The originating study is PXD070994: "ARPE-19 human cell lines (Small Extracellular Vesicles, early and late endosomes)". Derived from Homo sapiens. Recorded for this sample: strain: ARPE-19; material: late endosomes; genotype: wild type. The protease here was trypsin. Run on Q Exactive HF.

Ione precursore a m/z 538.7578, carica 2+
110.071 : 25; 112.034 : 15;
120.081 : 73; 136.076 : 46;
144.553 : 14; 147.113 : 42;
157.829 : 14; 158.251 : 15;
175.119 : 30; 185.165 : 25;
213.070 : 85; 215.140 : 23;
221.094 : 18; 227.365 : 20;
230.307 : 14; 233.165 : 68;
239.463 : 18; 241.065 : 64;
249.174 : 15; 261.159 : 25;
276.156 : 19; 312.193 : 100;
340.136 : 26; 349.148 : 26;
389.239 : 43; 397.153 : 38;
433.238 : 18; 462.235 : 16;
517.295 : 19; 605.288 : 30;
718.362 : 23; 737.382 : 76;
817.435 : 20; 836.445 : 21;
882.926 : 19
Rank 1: C[+39.9949]PVGYQLEK 75%
Precursor neutral mass: 1075.501 Da
Fragment ions: y1 = 147.113, y2 = 276.156, y3 = 389.239, y4 = 517.295, y6 = 737.382, y7 = 836.445, b2 = 241.065, b3 = 340.136, b4 = 397.153, a2 = 213.070, internal GYQ = 349.148, internal GYQL = 462.235, Y immonium = 136.076